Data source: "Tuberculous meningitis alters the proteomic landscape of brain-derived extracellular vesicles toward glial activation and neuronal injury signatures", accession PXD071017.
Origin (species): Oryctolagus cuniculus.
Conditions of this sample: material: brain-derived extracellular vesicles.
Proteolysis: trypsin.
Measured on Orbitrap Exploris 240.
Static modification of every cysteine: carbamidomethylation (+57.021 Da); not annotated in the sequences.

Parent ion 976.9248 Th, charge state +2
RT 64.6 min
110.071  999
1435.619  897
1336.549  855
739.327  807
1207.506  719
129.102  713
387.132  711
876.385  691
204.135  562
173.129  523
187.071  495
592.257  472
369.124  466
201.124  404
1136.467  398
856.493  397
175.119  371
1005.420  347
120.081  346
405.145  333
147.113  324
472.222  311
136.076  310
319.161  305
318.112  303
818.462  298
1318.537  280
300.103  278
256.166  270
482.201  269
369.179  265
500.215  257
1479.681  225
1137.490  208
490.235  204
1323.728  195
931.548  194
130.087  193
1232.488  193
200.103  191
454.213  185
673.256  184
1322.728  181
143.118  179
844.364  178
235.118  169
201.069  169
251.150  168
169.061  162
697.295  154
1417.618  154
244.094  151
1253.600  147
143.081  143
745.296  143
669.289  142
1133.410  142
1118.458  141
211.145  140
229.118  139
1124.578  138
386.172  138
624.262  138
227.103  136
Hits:
* EGMSIVEAMEHFGSEN(deam)GK (0.99)
Mods: deamidation on N16 | Molecular formula: C81H125N21O31S2 | Precursor error: +3.0 ppm | Explained intensity: 63% | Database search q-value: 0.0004 | Precursor neutral mass: 1951.835 Da | Stretches of unproven order: E1-G2, G13-E15
Fragment annotation: 110.071 (imm. H); 120.081 (imm. F); 129.102 (y1-18); 130.087 (y1-17); 147.113 (y1); 169.061 (b2-18); 173.129 (int(SI-28)); 187.071 (b2); 201.124 (int(SI)); 204.135 (y2); 229.118 (int(VE)); 300.103 (b3-18); 318.112 (b3); 319.161 (y3); 387.132 (b4-18); 405.145 (b4); 500.215 (b5-18); 592.257 (y6); 739.327 (y7); 876.385 (y8); 1005.420 (y9); 1118.458 (y10-18); 1136.467 (y10); 1207.506 (y11); 1318.537 (y12-18); 1336.549 (y12); 1417.618 (y13-18); 1435.619 (y13)